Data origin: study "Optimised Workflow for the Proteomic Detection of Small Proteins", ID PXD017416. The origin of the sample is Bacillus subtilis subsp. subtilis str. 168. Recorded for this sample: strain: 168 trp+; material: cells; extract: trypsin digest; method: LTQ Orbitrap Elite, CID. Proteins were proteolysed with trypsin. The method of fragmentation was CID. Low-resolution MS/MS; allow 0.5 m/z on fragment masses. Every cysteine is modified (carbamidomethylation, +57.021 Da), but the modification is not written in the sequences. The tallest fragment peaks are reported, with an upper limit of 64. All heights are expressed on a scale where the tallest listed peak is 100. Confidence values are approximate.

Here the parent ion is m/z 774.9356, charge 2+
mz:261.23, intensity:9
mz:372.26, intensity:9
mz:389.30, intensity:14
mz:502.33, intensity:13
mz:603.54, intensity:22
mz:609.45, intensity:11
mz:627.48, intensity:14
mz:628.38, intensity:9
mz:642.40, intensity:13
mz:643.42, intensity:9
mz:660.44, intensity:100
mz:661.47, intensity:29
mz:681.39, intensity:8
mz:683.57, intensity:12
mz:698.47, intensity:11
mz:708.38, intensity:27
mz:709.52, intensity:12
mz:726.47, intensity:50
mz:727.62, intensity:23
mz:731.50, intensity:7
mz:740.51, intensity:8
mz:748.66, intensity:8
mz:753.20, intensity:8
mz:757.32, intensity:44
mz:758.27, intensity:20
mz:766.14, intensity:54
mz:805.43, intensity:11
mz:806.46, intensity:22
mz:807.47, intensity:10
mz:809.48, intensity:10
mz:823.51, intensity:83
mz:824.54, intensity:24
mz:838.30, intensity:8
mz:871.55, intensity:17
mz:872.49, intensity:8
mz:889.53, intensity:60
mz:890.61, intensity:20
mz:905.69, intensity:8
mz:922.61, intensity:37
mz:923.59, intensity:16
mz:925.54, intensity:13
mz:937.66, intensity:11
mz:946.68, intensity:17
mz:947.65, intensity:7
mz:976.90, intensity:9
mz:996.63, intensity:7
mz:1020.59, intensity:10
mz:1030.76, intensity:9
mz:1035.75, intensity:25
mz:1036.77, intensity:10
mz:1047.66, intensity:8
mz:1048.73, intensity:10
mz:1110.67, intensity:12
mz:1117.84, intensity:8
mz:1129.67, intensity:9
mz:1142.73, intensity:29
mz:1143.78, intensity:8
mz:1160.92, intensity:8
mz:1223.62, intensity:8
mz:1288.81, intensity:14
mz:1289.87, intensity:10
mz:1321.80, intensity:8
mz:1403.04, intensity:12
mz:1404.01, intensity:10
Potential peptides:
1) GLLTELVYGTLQNK 99%
Modifications: none
Chemical formula: C70H117N17O22
Calculated monoisotopic mass: 1547.8559 Da
Bond coverage: 8 of 13
Protein: Probable ribosomal RNA small subunit methyltransferase B (rsmB, P94464)
Residues: 43-56
Protein's organism: Bacillus subtilis
Precursor neutral mass: 1547.857 Da
Fragment annotation: 261.23 y2; 372.26 y3-NH3; 389.30 y3; 502.33 y4; 603.54 y5; 609.45 b6-H2O; 627.48 b6; 642.40 y6-H2O; 660.44 y6; 661.47 y6 iso1; 726.47 b7; 727.62 b7 iso1; 766.14 precursor-H2O++; 806.46 y7-NH3; 807.47 y7-NH3 iso1; 823.51 y7; 824.54 y7 iso1; 871.55 b8-H2O; 872.49 b8-H2O iso1; 889.53 b8; 890.61 b8 iso1; 922.61 y8; 923.59 y8 iso1; 946.68 b9; 947.65 b9 iso1; 1035.75 y9; 1036.77 y9 iso1; 1047.66 b10; 1142.73 b11-H2O; 1143.78 b11-H2O iso1; 1288.81 b12; 1289.87 b12 iso1